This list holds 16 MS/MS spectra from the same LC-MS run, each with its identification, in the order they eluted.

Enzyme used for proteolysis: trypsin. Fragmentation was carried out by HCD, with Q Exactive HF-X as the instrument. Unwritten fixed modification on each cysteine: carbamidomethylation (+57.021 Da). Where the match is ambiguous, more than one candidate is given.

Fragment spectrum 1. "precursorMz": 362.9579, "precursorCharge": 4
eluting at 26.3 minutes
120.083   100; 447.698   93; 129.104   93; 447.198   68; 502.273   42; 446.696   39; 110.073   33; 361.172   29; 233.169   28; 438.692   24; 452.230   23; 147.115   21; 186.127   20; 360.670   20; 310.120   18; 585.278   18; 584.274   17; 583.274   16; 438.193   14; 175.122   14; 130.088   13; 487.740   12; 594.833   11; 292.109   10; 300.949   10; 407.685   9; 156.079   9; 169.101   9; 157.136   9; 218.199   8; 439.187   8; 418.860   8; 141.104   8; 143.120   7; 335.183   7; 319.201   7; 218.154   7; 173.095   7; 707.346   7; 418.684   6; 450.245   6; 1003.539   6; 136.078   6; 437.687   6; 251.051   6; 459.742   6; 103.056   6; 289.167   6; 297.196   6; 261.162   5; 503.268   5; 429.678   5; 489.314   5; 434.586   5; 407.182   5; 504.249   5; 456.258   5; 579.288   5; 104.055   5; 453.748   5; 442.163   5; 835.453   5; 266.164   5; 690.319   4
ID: FIGKPAKQEMTAK [near certain, 99%]
Modifications: none | Backbone bonds with an ion: 11 of 12 | Residues whose order the peaks leave open: G3-K4
Explained peaks:
| m/z | ion |
|---|---|
| 120.083 | immonium F |
| 129.104 | y1-H2O |
| 502.273 | y9++ |
| 233.169 | a2 |
| 147.115 | y1 |
| 130.088 | y1-NH3 |
| 594.833 | y11++ |
| 335.183 | y9+++ |
| 319.201 | y3 |
| 218.154 | y2 |
| 707.346 | y6 |
| 450.245 | y4 |
| 1003.539 | y9 |
| 297.196 | internal-KPA |
| 261.162 | b2 |
| 434.586 | y12+++ |
| 579.288 | y5 |
| 104.055 | immonium M |
| 453.748 | y8++ |
| 835.453 | y7 |
| 690.319 | y6-NH3 |

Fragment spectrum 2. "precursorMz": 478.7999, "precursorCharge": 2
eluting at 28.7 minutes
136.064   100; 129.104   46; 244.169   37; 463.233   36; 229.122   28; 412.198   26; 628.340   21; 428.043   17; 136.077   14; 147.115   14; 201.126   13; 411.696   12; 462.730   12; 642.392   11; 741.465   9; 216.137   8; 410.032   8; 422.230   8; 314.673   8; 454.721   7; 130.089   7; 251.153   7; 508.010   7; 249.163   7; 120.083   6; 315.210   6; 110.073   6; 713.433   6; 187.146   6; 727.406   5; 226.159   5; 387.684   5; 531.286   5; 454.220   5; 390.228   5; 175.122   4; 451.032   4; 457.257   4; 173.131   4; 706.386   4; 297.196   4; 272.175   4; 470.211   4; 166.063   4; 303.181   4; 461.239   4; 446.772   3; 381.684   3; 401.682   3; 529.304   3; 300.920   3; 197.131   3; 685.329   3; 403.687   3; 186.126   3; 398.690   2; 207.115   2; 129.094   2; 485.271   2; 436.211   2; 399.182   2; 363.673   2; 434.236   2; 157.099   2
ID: SKVIAVDPK [near certain, 99%]
Modifications: none | Backbone bonds with an ion: 5 of 8 | Residues whose order the peaks leave open: S1-K2, A5-D7
Explained peaks:
| m/z | ion |
|---|---|
| 129.104 | y1-H2O |
| 244.169 | y2 |
| 147.115 | y1 |
| 642.392 | y6 |
| 741.465 | y7 |
| 216.137 | b2 |
| 130.089 | y1-NH3 |
| 315.210 | b3 |
| 713.433 | b7 |
| 226.159 | y2-H2O |
| 297.196 | b3-H2O |
| 529.304 | y5 |

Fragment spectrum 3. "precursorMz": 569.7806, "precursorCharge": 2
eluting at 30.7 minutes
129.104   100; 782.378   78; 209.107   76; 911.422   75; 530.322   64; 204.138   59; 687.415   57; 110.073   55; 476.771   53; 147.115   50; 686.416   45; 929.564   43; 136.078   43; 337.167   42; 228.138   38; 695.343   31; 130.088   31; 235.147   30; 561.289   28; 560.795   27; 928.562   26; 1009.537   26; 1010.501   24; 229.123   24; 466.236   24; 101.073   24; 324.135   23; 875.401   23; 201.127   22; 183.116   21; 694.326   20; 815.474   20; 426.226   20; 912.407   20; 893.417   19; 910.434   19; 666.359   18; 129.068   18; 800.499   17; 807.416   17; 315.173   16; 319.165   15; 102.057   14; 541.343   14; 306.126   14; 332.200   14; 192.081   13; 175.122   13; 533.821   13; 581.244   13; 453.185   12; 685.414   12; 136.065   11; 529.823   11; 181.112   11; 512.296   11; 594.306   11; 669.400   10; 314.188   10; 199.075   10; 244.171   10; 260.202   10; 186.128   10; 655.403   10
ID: GAVESTQFDGK [near certain, 99%]
Modifications: none | Backbone bonds with an ion: 8 of 10 | Residues whose order the peaks leave open: G1-A2, T6-Q7
Explained peaks:
| m/z | ion |
|---|---|
| 129.104 | y1-H2O |
| 782.378 | y7 |
| 911.422 | y8 |
| 204.138 | y2 |
| 147.115 | y1 |
| 228.138 | b3 |
| 695.343 | y6 |
| 130.088 | y1-NH3 |
| 1010.501 | y9 |
| 466.236 | y4 |
| 101.073 | a2 |
| 893.417 | y8-H2O |
| 129.068 | b2 |
| 319.165 | y3 |
| 102.057 | immonium E |
| 186.128 | y2-H2O |
Apparently also in the isolation window: DAHEQLLQGK (2+, m/z 569.80): b3 324.135, y3 332.200, b6 694.326, b7 807.416, y7 815.474

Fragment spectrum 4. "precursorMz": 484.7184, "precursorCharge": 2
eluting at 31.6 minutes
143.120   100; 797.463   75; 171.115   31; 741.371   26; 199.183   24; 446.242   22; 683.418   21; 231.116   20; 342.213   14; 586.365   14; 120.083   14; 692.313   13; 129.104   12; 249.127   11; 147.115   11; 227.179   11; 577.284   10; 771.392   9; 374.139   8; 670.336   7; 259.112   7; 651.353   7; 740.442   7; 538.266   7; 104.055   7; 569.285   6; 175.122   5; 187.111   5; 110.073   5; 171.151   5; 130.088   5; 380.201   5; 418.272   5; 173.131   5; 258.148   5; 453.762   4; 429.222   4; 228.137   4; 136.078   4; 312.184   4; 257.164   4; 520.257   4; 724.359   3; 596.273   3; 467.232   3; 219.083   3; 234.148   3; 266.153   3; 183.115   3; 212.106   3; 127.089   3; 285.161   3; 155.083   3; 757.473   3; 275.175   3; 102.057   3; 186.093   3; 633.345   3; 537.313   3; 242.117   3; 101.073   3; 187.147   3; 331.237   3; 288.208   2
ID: EFDMGNQK [near certain, 99%]
Modifications: none | Backbone bonds with an ion: 5 of 7 | Residues whose order the peaks leave open: E1-F2, G5-N6
Explained peaks:
| m/z | ion |
|---|---|
| 446.242 | y4 |
| 120.083 | immonium F |
| 692.313 | y6 |
| 129.104 | y1-H2O |
| 249.127 | a2 |
| 147.115 | y1 |
| 577.284 | y5 |
| 374.139 | b3-H2O |
| 259.112 | b2-H2O |
| 104.055 | immonium M |
| 130.088 | y1-NH3 |
| 258.148 | y2-NH3 |
| 257.164 | y2-H2O |
| 275.175 | y2 |
| 102.057 | a1 |
| 101.073 | immonium Q |
Apparently also in the isolation window: AVGGPPASAIK (2+, m/z 484.29): b2 171.115, b3 228.137, b4 285.161, y3 331.237, y4 418.272, y6 586.365, y7 683.418, y8 740.442, y9 797.463

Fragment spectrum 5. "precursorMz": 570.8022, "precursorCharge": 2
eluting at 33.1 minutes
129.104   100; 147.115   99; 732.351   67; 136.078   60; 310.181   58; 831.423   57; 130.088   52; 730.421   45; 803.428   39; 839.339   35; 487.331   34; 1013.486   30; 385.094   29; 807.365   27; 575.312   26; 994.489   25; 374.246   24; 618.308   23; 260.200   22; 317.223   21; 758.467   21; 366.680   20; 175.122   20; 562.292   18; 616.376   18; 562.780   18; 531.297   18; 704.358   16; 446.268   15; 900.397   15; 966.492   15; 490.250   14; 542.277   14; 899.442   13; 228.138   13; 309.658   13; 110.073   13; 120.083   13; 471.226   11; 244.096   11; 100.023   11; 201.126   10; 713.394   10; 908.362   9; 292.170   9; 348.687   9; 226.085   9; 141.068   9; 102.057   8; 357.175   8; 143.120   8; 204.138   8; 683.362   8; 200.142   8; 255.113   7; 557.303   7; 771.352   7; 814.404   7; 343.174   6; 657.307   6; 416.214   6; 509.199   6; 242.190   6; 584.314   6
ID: RDAFQNVYK [near certain, 99%]
Modifications: none | Backbone bonds with an ion: 6 of 8 | Residues whose order the peaks leave open: R1-A3
Explained peaks:
| m/z | ion |
|---|---|
| 129.104 | y1-H2O |
| 147.115 | y1 |
| 732.351 | b6 |
| 136.078 | immonium Y |
| 310.181 | y2 |
| 831.423 | b7 |
| 130.088 | y1-NH3 |
| 803.428 | a7 |
| 994.489 | b8 |
| 618.308 | b5 |
| 366.680 | b6++ |
| 562.292 | precursor-NH3++ |
| 704.358 | a6 |
| 966.492 | a8 |
| 490.250 | b4 |
| 309.658 | b5++ |
| 120.083 | immonium F |
| 292.170 | y2-H2O |
| 255.113 | b2-NH3 |
| 814.404 | b7-NH3 |
| 343.174 | b3 |
| 416.214 | b7++ |

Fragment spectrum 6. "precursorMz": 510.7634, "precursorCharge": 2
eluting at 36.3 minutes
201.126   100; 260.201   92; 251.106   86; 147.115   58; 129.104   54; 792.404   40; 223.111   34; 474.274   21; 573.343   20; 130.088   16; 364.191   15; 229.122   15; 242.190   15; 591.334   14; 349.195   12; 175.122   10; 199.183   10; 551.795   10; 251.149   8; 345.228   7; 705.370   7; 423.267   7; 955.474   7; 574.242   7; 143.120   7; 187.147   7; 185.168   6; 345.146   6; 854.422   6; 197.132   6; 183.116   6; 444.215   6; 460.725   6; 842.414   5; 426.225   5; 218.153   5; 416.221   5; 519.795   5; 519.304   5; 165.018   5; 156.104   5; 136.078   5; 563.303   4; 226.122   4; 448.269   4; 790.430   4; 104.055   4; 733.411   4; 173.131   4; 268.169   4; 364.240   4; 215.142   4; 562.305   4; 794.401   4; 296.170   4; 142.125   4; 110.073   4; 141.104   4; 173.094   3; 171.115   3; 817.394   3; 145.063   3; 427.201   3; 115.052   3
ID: DISGEAVMAK [near certain, 99%]
Modifications: none | Backbone bonds with an ion: 7 of 9 | Residues whose order the peaks leave open: D1-I2, G4-E5
Explained peaks:
| m/z | ion |
|---|---|
| 201.126 | a2 |
| 147.115 | y1 |
| 129.104 | y1-H2O |
| 792.404 | y8 |
| 130.088 | y1-NH3 |
| 229.122 | b2 |
| 349.195 | y3 |
| 705.370 | y7 |
| 345.146 | internal-SGEA |
| 218.153 | y2 |
| 519.304 | y5 |
| 448.269 | y4 |
| 104.055 | immonium M |
Apparently also in the isolation window: TKGEPGTGNIVEAVR (3+, m/z 509.95): y1 175.122, y3 345.228, b4 416.221, y4 474.274, y5 573.343, b9 842.414

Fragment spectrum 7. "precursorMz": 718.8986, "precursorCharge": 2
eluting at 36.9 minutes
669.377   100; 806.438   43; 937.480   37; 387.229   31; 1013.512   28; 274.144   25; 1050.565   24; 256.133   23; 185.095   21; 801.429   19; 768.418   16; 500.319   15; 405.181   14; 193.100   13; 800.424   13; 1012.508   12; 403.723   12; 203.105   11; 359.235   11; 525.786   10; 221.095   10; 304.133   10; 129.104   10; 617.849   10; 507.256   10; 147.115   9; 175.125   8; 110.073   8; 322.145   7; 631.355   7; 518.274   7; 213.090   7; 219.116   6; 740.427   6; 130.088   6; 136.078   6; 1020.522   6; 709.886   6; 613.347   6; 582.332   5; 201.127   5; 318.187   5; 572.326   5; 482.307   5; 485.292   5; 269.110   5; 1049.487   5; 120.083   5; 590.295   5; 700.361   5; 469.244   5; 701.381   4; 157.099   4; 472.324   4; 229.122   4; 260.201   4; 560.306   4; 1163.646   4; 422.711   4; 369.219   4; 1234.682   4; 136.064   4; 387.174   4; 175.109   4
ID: TTAIIMHPSPVNR [near certain, 99%]
Modifications: none | Backbone bonds with an ion: 8 of 12 | Residues whose order the peaks leave open: P10-R13
Explained peaks:
| m/z | ion |
|---|---|
| 669.377 | y6 |
| 806.438 | y7 |
| 937.480 | y8 |
| 387.229 | b4 |
| 274.144 | b3 |
| 1050.565 | y9 |
| 256.133 | b3-H2O |
| 185.095 | b2-H2O |
| 768.418 | b7 |
| 500.319 | b5 |
| 403.723 | y7++ |
| 203.105 | b2 |
| 359.235 | a4 |
| 525.786 | y9++ |
| 617.849 | y11++ |
| 110.073 | immonium H |
| 631.355 | b6 |
| 740.427 | a7 |
| 709.886 | precursor-H2O++ |
| 613.347 | b6-H2O |
| 582.332 | y10++ |
| 572.326 | y5 |
| 482.307 | b5-H2O |
| 485.292 | y4 |
| 269.110 | internal-MH |
| 469.244 | y8++ |
| 1163.646 | y10 |
| 369.219 | b4-H2O |
| 1234.682 | y11 |
| 175.109 | a2 |

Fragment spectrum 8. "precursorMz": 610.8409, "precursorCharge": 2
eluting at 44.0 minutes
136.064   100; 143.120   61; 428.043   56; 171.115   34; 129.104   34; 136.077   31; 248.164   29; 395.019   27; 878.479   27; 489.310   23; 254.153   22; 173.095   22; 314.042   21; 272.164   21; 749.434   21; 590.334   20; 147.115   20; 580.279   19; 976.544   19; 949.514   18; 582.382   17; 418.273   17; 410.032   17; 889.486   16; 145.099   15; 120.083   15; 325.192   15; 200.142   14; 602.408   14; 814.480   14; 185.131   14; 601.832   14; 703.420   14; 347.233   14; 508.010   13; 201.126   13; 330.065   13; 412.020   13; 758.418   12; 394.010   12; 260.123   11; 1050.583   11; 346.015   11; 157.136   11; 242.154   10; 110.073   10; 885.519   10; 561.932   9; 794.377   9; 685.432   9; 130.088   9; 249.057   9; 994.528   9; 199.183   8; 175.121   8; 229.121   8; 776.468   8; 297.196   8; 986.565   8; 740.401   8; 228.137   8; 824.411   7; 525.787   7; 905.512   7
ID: GLTAEM[Oxidation]IAAVTK [near certain, 99%]
Modifications: oxidation on M6 | Backbone bonds with an ion: 9 of 11 | Residues whose order the peaks leave open: G1-L2, M6-I7
Explained peaks:
| m/z | ion |
|---|---|
| 143.120 | a2 |
| 171.115 | b2 |
| 129.104 | y1-H2O |
| 248.164 | y2 |
| 878.479 | y8 |
| 489.310 | y5 |
| 254.153 | b3-H2O |
| 272.164 | b3 |
| 749.434 | y7 |
| 147.115 | y1 |
| 949.514 | y9 |
| 418.273 | y4 |
| 325.192 | b4-H2O |
| 814.480 | y8-CH4SO |
| 601.832 | precursor-H2O++ |
| 347.233 | y3 |
| 242.154 | internal-AAV |
| 885.519 | y9-CH4SO |
| 685.432 | y7-CH4SO |
| 130.088 | y1-NH3 |
| 986.565 | y10-CH4SO |
| 525.787 | y10++ |

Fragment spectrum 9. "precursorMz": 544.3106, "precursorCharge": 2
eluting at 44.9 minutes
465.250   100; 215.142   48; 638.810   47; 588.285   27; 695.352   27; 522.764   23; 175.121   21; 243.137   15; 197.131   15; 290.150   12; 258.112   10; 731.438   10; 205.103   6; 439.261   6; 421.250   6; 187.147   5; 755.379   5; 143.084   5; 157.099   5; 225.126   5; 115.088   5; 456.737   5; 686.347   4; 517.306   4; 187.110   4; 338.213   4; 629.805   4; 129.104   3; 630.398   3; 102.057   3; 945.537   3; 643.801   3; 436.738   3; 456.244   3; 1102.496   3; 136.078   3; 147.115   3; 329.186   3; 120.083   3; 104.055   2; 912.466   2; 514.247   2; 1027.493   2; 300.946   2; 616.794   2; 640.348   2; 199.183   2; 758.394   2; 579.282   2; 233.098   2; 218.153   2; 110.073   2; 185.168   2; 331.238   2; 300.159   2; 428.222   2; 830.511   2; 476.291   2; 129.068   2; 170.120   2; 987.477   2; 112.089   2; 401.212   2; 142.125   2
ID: AADVTIADIAK [very likely, 90%]
Modifications: none | Backbone bonds with an ion: 7 of 10 | Residues whose order the peaks leave open: T5-I6, A7-D8
Explained peaks:
| m/z | ion |
|---|---|
| 258.112 | b3 |
| 731.438 | y7 |
| 143.084 | b2 |
| 115.088 | a2 |
| 517.306 | y5 |
| 129.104 | y1-H2O |
| 945.537 | y9 |
| 147.115 | y1 |
| 218.153 | y2 |
| 331.238 | y3 |
| 830.511 | y8 |

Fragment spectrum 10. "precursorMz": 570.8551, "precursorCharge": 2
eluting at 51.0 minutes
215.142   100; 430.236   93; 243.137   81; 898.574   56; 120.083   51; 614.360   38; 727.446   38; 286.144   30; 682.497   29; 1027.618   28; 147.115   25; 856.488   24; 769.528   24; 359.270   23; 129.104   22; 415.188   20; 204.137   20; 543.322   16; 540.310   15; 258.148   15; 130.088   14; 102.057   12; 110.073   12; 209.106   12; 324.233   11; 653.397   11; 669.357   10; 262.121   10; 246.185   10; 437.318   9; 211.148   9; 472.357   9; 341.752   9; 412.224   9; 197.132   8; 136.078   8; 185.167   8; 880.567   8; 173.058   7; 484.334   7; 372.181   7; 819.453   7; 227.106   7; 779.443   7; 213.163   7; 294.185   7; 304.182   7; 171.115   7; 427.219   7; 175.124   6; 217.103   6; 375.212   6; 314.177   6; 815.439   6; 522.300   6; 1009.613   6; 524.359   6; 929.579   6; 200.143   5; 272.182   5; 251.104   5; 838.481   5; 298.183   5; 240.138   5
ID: IEESPLIIVK [near certain, 99%]
Modifications: none | Backbone bonds with an ion: 8 of 9 | Residues whose order the peaks leave open: P5-L6
Explained peaks:
| m/z | ion |
|---|---|
| 215.142 | a2 |
| 243.137 | b2 |
| 898.574 | y8 |
| 682.497 | y6 |
| 1027.618 | y9 |
| 147.115 | y1 |
| 769.528 | y7 |
| 359.270 | y3 |
| 129.104 | y1-H2O |
| 130.088 | y1-NH3 |
| 102.057 | immonium E |
| 324.233 | internal-PLI |
| 669.357 | b6 |
| 246.185 | y2 |
| 437.318 | internal-PLII |
| 211.148 | internal-PL |
| 472.357 | y4 |
| 341.752 | y6++ |
| 185.167 | internal-IV-CO |
| 880.567 | y8-H2O |
| 372.181 | b3 |
| 213.163 | internal-IV |
| 1009.613 | y9-H2O |
| 298.183 | internal-SPL |
Apparently also in the isolation window: DGLEIALPEGK (2+, m/z 571.32): b2 173.058, y2 204.137, b3 286.144, b4 415.188, y4 430.236, y5 543.322, y6 614.360, y7 727.446, y8 856.488

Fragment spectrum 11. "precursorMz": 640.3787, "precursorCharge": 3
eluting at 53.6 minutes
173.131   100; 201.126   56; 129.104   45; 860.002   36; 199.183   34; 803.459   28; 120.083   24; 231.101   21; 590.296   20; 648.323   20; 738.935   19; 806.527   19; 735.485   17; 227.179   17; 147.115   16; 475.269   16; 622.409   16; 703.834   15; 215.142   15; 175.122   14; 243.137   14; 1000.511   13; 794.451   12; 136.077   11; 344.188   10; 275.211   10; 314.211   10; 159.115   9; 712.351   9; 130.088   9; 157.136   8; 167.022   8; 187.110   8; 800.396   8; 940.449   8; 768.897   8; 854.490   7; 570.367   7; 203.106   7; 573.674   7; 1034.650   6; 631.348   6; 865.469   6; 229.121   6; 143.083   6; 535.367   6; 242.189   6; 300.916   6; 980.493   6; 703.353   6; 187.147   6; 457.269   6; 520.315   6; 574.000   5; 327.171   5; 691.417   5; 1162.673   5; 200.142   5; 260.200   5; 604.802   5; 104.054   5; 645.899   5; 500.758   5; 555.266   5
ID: SLLEADKQDLALSFLKK [near certain, 99%]
Modifications: none | Backbone bonds with an ion: 12 of 16 | Residues whose order the peaks leave open: S1-L2, A5-D6, K7-Q8, F14-L15
Explained peaks:
| m/z | ion |
|---|---|
| 173.131 | a2 |
| 201.126 | b2 |
| 129.104 | y1-H2O |
| 860.002 | y15++ |
| 199.183 | internal-LL-CO |
| 803.459 | y14++ |
| 120.083 | immonium F |
| 738.935 | y13++ |
| 806.527 | y7 |
| 735.485 | y6 |
| 227.179 | internal-LL |
| 147.115 | y1 |
| 622.409 | y5 |
| 215.142 | internal-LE-CO |
| 243.137 | internal-LE |
| 1000.511 | b9 |
| 794.451 | y14-H2O++ |
| 275.211 | y2 |
| 314.211 | b3 |
| 130.088 | y1-NH3 |
| 1034.650 | y9 |
| 229.121 | internal-DL |
| 535.367 | y4 |
| 242.189 | internal-LK |
| 645.899 | y11++ |
| 500.758 | b9++ |

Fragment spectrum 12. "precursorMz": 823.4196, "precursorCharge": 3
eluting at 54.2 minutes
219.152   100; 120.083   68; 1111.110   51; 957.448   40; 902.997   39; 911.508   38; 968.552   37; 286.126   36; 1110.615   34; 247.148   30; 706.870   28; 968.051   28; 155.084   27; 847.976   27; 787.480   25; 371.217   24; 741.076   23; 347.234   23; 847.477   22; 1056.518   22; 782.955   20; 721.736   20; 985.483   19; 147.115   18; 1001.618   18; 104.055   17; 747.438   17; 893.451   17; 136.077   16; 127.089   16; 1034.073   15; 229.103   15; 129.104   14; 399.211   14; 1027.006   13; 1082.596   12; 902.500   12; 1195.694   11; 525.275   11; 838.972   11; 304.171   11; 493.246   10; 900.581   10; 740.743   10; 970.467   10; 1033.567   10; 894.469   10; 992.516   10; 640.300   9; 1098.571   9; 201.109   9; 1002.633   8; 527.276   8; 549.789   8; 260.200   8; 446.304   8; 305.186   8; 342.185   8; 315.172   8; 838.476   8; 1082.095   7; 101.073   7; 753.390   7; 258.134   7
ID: ALGREENSQISNLVGM[Oxidation]LDGYSAK [very likely, 90%]
Modifications: oxidation on M16 | Backbone bonds with an ion: 9 of 22 | Residues whose order the peaks leave open: A1-Q9, S11-L13, G15-M16, G19-Y20, S21-A22
Explained peaks:
| m/z | ion |
|---|---|
| 957.448 | y9 |
| 706.870 | b13++ |
| 1056.518 | y10 |
| 985.483 | b9 |
| 147.115 | y1 |
| 104.055 | immonium M |
| 893.451 | y9-CH4SO |
| 136.077 | immonium Y |
| 129.104 | y1-H2O |
| 525.275 | y5 |
| 493.246 | b9++ |
| 992.516 | y10-CH4SO |
| 640.300 | y6 |
| 1098.571 | b10 |
| 549.789 | b10++ |
| 305.186 | y3 |
| 101.073 | immonium Q |
| 753.390 | y7 |

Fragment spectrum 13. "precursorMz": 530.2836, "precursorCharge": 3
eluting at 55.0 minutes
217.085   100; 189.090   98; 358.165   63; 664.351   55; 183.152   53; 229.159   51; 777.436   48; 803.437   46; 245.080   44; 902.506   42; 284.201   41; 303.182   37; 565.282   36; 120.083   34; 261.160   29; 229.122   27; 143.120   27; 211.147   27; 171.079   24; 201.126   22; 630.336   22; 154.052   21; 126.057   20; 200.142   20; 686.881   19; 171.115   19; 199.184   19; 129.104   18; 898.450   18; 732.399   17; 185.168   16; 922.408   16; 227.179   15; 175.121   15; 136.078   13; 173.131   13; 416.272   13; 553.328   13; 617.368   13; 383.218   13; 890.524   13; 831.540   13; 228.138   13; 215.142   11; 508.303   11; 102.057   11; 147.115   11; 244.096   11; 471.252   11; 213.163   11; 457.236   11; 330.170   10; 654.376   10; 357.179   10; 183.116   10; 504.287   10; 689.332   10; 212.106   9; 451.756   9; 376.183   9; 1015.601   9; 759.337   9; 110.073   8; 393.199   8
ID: SEIDEIVADLKDNK [near certain, 99%]
Modifications: none | Backbone bonds with an ion: 10 of 13 | Residues whose order the peaks leave open: S1-E2, D4-E5, K11-D12
Explained peaks:
| m/z | ion |
|---|---|
| 217.085 | b2 |
| 189.090 | a2 |
| 358.165 | internal-EID |
| 803.437 | y7 |
| 902.506 | y8 |
| 261.160 | y2 |
| 630.336 | y11++ |
| 686.881 | y12++ |
| 129.104 | y1-H2O |
| 732.399 | y6 |
| 617.368 | y5 |
| 508.303 | y9++ |
| 102.057 | immonium E |
| 147.115 | y1 |
| 471.252 | internal-IDEI |
| 457.236 | internal-DEIV |
| 330.170 | b3 |
| 504.287 | y4 |
| 451.756 | y8++ |
| 1015.601 | y9 |
Apparently also in the isolation window: GIILVFDQR (2+, m/z 530.82): b2 171.115, y1 175.121, b3 284.201, y2 303.182, y4 565.282, y5 664.351, y6 777.436, y7 890.524

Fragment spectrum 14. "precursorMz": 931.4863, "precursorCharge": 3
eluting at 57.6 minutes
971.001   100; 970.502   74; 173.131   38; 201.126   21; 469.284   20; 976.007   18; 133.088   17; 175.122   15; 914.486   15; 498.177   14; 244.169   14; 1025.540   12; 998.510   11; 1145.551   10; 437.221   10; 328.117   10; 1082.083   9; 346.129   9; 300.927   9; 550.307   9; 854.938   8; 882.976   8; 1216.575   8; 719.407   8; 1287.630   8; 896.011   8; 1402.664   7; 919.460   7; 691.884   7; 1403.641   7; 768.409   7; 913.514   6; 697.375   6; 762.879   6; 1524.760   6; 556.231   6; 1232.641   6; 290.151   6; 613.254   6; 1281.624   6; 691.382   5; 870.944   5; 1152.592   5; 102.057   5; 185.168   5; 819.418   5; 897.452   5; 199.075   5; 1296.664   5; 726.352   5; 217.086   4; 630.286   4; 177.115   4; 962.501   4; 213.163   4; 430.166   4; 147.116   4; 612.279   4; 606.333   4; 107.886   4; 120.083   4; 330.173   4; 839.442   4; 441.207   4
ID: TVEDNALVLEAISGVDAHDSTSVPQPK [very likely, 90%]
Modifications: none | Backbone bonds with an ion: 13 of 26 | Residues whose order the peaks leave open: T1-V2, D4-A6, S13-V15, D16-V23, P24-Q25
Explained peaks:
| m/z | ion |
|---|---|
| 173.131 | a2 |
| 201.126 | b2 |
| 469.284 | y4 |
| 976.007 | y19++ |
| 244.169 | y2 |
| 1025.540 | y20++ |
| 1082.083 | y21++ |
| 854.938 | y17++ |
| 919.460 | y18++ |
| 762.879 | y15++ |
| 1524.760 | y15 |
| 613.254 | b6-NH3 |
| 1281.624 | y12 |
| 102.057 | immonium E |
| 819.418 | y16++ |
| 1296.664 | y25++ |
| 630.286 | b6 |
| 430.166 | internal-EDNA |
| 147.116 | y1 |
| 330.173 | b3 |

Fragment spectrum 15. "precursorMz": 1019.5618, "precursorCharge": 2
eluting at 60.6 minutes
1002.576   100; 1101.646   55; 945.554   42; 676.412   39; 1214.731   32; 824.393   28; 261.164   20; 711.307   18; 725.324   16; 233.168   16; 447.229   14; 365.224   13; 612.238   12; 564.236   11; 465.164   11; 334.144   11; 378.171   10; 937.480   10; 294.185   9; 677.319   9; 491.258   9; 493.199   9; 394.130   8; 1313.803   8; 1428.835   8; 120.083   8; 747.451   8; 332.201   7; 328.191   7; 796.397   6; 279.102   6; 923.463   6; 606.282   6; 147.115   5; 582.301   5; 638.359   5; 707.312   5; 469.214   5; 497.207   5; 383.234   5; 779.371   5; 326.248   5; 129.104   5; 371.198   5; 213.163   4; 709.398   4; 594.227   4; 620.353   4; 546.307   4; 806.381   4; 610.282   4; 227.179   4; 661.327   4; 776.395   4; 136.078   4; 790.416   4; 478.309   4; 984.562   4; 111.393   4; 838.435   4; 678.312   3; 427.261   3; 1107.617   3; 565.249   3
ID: IFADYDVIVGPTAPTIAFK [near certain, 99%]
Modifications: none | Backbone bonds with an ion: 15 of 18 | Residues whose order the peaks leave open: I1-F2, P11-T12, P14-T15
Explained peaks:
| m/z | ion |
|---|---|
| 1002.576 | y10 |
| 1101.646 | y11 |
| 945.554 | y9 |
| 676.412 | y6 |
| 1214.731 | y12 |
| 824.393 | b7 |
| 261.164 | b2 |
| 725.324 | b6 |
| 233.168 | a2 |
| 447.229 | b4 |
| 365.224 | y3 |
| 465.164 | internal-ADYD |
| 334.144 | internal-FAD |
| 378.171 | internal-YDV |
| 937.480 | b8 |
| 294.185 | y2 |
| 491.258 | internal-YDVI |
| 493.199 | internal-DYDV |
| 394.130 | internal-DYD |
| 1313.803 | y13 |
| 1428.835 | y14 |
| 120.083 | immonium F |
| 747.451 | y7 |
| 332.201 | b3 |
| 328.191 | internal-DVI |
| 796.397 | a7 |
| 279.102 | internal-DY |
| 147.115 | y1 |
| 707.312 | b6-H2O |
| 497.207 | internal-FADY |
| 383.234 | internal-APTI |
| 129.104 | y1-H2O |
| 371.198 | internal-TAPT |
| 213.163 | internal-VI |
| 806.381 | b7-H2O |
| 136.078 | immonium Y |
| 478.309 | y4 |
| 984.562 | y10-H2O |
| 427.261 | internal-DVIV |

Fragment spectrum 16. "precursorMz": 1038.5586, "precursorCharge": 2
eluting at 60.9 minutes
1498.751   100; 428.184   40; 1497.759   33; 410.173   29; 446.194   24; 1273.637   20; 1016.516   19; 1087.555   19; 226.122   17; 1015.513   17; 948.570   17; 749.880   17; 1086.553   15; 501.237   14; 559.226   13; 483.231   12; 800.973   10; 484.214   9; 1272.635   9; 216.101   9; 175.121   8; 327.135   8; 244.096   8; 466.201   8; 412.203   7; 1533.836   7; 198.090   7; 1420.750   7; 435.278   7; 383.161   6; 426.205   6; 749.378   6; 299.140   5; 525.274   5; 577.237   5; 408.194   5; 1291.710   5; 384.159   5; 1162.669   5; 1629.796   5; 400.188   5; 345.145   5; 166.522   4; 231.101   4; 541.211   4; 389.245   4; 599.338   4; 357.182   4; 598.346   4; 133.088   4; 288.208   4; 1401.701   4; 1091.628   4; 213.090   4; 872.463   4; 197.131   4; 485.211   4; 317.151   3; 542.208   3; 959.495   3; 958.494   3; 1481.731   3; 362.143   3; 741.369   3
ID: ENLSVLEEANAYQLLIEK [very likely, 90%]
Modifications: none | Backbone bonds with an ion: 8 of 17 | Residues whose order the peaks leave open: E1-N2, S4-V5, N10-L15, I16-K18
Explained peaks:
| m/z | ion |
|---|---|
| 216.101 | a2 |
| 244.096 | b2 |
| 1533.836 | y13 |
| 1420.750 | y12 |
| 426.205 | b4-H2O |
| 525.274 | b5-H2O |
| 1291.710 | y11 |
| 1162.669 | y10 |
| 389.245 | y3 |
| 357.182 | b3 |
| 1091.628 | y9 |